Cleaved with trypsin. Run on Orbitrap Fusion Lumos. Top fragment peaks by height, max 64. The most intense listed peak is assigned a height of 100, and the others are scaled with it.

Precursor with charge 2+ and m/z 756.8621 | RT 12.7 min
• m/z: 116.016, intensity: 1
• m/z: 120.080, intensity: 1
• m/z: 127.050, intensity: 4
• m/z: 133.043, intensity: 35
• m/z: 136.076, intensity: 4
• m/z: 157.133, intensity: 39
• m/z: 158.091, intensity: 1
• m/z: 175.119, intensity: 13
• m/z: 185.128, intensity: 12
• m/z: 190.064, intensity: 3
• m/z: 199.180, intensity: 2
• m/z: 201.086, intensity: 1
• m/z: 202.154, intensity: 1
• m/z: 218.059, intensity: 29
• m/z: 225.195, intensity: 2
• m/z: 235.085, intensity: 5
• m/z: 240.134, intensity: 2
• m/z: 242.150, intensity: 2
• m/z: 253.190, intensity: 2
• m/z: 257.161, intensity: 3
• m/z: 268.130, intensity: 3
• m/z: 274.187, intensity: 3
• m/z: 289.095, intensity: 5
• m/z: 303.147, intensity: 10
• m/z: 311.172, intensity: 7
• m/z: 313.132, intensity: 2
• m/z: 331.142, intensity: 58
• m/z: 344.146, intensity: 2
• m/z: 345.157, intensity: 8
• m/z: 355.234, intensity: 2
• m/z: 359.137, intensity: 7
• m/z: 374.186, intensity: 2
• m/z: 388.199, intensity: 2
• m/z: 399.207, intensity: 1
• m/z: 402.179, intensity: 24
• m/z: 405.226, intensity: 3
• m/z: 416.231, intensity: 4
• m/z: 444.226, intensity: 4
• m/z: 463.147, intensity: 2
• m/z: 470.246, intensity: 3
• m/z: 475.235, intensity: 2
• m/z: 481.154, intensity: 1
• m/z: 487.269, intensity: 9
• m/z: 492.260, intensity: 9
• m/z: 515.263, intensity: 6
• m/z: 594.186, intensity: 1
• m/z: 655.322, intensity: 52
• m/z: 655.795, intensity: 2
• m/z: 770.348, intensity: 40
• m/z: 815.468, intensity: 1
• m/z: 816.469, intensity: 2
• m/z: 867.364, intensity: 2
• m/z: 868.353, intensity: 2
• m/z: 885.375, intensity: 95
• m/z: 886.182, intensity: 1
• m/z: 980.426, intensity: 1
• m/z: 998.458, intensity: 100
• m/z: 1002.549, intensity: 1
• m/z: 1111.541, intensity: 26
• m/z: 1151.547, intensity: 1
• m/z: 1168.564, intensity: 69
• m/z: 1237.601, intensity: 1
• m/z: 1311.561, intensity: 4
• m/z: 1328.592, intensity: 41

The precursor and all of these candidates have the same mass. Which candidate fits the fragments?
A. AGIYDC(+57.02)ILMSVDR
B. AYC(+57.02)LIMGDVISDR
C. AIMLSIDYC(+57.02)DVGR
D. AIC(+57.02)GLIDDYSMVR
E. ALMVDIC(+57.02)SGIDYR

Answer: D
Matched ions (b and y): 2 for A, 1 for B, 3 for C, 15 for D and 3 for E.

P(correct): 99%
Matched peaks:
* 133.043 = immonium C(cam)
* 136.076 = immonium Y
* 157.133 = a_2
* 158.091 = y_1-NH3
* 175.119 = y_1
* 185.128 = b_2
* 190.064 = int(C(+57.02)G-CO)
* 218.059 = int(C(+57.02)G)
* 257.161 = y_2-NH3
* 274.187 = y_2
* 331.142 = int(IC(+57.02)G)
* 344.146 = int(IDD)
* 345.157 = b_3
* 374.186 = a_4
* 388.199 = y_3-NH3
* 402.179 = b_4
* 405.226 = y_3
* 444.226 = int(IC(+57.02)GL)
* 475.235 = y_4-NH3
* 481.154 = int(DDYS)
* 487.269 = a_5
* 492.260 = y_4
* 515.263 = b_5
* 655.322 = y_5
* 655.795 = y_11-H2O^2
* 770.348 = y_6
* 867.364 = y_7-H2O
* 868.353 = y_7-NH3
* 885.375 = y_7
* 998.458 = y_8
* 1111.541 = y_9
* 1151.547 = y_10-NH3
* 1168.564 = y_10
* 1311.561 = y_11-NH3
* 1328.592 = y_11